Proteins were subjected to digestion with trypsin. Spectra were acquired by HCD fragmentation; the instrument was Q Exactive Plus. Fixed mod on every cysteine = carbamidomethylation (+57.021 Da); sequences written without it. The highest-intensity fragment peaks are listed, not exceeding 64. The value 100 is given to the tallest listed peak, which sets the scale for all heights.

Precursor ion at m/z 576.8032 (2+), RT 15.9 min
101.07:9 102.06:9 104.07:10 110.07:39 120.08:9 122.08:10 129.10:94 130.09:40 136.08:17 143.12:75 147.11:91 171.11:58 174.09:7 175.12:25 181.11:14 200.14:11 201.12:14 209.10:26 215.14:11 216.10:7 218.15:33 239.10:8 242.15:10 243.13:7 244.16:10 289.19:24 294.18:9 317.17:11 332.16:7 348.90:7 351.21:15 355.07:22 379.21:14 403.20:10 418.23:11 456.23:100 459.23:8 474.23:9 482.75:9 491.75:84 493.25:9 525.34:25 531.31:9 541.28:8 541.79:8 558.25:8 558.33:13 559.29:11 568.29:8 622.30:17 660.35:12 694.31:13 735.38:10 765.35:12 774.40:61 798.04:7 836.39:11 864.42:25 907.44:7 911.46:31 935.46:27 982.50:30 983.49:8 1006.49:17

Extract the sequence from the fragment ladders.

Converting the precursor at m/z 576.8032 (2+) to neutral mass gives 1151.592 Da.

y series from the C-terminal end, starting value H2O + H+ (19.018):
y1 147.11: +128.09 = K
y2 218.15: +71.04 = A
y3 289.19: +71.04 = A
y4 418.23: +129.04 = E
y5 531.31: +113.08 = L/I
y6 660.35: +129.04 = E
y7 774.40: +114.05 = N
y8 911.46: +137.06 = H
y9 982.50: +71.04 = A
The last y ion falls 170.10 short of MH+, which corresponds to maybe A + V, or G + L/I; order not shown

b series from the N-terminal end, starting value H+ (1.007):
b2 171.11: +170.10 = maybe A + V, or G + L/I; order not shown
b3 242.15: +71.04 = A
b4 379.21: +137.06 = H
b5 493.25: +114.04 = N
b6 622.30: +129.05 = E
b7 735.38: +113.08 = L/I
b8 864.42: +129.04 = E
b9 935.46: +71.04 = A
b10 1006.49: +71.03 = A
Delta mass, final b ion to full peptide (MH+ minus water): 128.10 = K

Together the steps give [170.10 Da]AHNELEAAK, with each open stretch written as its mass. L stands for leucine or isoleucine, which have the same mass.

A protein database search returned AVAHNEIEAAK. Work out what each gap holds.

170.10: AV, 170.106 by calculation
Its calculated mass is 1151.593 Da, and the precursor gives 1151.592.

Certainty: near certain, 99%
Explained peaks:
mz,ion
456.23,y(8)²⁺
129.10,y(1)-H2O
147.11,y(1)
491.75,y(9)²⁺
143.12,a(2)
774.40,y(7)
171.11,b(2)
130.09,y(1)-NH3
110.07,H immonium
218.15,y(2)
911.46,y(8)
982.50,y(9)
935.46,b(9)
209.10,internal-AH
864.42,b(8)
289.19,y(3)
622.30,b(6)
1006.49,b(10)
351.21,a(4)
201.12,y(2)-NH3
181.11,internal-AH-CO
379.21,b(4)
660.35,y(6)
215.14,internal-EI-CO
200.14,y(2)-H2O
418.23,y(4)
735.38,b(7)
242.15,b(3)
531.31,y(5)
102.06,E immonium
493.25,b(5)
482.75,y(9)-H2O²⁺
541.79,y(10)²⁺ M+1
541.28,y(10)²⁺
568.29,p-NH3²⁺
243.13,internal-EI